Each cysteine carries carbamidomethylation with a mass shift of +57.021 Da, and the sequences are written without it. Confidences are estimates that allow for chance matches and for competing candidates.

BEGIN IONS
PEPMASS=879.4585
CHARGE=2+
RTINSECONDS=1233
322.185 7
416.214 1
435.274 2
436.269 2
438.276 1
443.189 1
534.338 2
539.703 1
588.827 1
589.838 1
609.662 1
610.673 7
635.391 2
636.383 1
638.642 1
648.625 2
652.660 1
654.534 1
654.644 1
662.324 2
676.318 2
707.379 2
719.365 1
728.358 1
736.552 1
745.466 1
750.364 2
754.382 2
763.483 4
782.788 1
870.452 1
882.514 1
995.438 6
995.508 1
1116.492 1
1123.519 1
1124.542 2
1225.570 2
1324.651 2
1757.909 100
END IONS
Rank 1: LHAIVTKPYGEDSEAK
Match confidence: 0.90
Calculated mass: 1756.8996 Da
Error: +1.6 ppm
Intensity explained: 76%
Taxon: Caulobacter vibrioides
Measured neutral mass: 1756.902 Da
Residues the ladder does not order: L1-H2, P8-K16
What each peak is:
322.185: b3
416.214: y4-H2O
435.274: b4
534.338: b5
635.391: b6
662.324: y12 2+
745.466: b7-H2O
754.382: y14 2+
763.483: b7
870.452: precursor-H2O 2+
995.438: y9
1123.519: y10
1757.909: precursor

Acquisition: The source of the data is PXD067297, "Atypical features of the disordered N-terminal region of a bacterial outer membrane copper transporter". Species sampled: Caulobacter vibrioides NA1000. Sample details: strain: NA1000; medium: PYE. Peptides were produced with trypsin as the protease. Spectra were acquired on timsTOF Pro.